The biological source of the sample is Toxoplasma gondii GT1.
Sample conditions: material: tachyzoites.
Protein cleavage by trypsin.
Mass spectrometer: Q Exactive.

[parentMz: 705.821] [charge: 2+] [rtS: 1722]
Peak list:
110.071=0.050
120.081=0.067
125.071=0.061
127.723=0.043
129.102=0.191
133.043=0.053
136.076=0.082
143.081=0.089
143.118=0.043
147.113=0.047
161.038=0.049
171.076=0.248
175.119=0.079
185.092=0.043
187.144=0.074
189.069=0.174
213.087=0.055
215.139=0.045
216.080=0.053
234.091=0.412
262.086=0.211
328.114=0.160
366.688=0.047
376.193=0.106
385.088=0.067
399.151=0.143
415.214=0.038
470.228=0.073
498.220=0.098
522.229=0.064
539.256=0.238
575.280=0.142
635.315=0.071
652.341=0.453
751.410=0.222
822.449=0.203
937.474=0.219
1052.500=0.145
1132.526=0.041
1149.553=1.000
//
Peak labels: y1 +R at 175.119, y3 +SN at 376.193, y4 +Y at 539.256, y5 +L at 652.341, y6 +V at 751.410, y7 +A at 822.449, y8 +D at 937.474, y9 +D at 1052.500, y10 +P at 1149.553, y10^2+ at 575.280, b2 +C(cam)T at 262.086, y4-17 at 522.229, y5-17 at 635.315, y10-17 at 1132.526, a1 at 133.043, a2 at 234.091, internal PD-28 at 185.092, internal PD at 213.087, internal PDD at 328.114, internal PDDA at 399.151, internal PDDAV at 498.220, Y immonium at 136.076
Likeliest peptide: C(cam)TPDDAVLYSNR (secure, 99%)
Formula: C58H91N17O22S; Monoisotopic mass: 1409.6245 Da; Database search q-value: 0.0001; Measured neutral mass: 1409.627 Da; Residues the ladder does not order: C1-T2, S10-N11